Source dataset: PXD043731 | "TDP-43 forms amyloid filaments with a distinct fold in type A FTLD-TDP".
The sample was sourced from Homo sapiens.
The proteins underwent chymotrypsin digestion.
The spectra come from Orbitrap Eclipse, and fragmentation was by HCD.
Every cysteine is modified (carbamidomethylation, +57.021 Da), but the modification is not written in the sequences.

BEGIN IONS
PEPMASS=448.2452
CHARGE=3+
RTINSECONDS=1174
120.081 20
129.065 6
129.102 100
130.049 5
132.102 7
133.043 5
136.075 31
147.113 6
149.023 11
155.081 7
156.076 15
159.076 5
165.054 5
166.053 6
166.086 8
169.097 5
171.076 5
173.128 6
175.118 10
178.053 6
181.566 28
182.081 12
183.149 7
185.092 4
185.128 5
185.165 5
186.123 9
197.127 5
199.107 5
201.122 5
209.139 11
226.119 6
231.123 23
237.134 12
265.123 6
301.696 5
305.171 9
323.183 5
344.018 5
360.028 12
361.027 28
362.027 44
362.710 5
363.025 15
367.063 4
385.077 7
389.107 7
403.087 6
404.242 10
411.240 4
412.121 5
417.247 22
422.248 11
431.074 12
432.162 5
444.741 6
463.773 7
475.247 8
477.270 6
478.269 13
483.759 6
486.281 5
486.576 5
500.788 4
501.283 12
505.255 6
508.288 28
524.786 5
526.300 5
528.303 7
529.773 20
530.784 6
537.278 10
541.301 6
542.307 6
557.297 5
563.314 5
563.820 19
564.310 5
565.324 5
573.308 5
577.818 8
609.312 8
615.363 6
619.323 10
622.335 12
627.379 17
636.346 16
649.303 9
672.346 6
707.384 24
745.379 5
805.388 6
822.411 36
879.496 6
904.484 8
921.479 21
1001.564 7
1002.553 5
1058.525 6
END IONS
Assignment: VGKHVDAQGRIY 99%
Theoretical neutral mass: 1341.7153 Da; Intensity explained: 33%; Cleavages seen: 9 of 11; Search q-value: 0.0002; From protein: Ubiquitin-conjugating enzyme E2 variant 3 (UEVLD, Q8IX04); Location: 99-110; Protein's organism: Homo sapiens; Order not shown by the fragments: G2-K3, G9-R10
Ions assigned: 129.102 (a2); 136.075 (Imm-Y); 182.081 (y1); 323.183 (internal GKH); 404.242 (b4-H2O); 422.248 (b4); 508.288 (y4); 524.786 (b10++); 529.773 (y9++); 619.323 (b6-NH3); 622.335 (y11++); 636.346 (b6); 707.384 (b7); 805.388 (y7-NH3); 822.411 (y7); 921.479 (y8)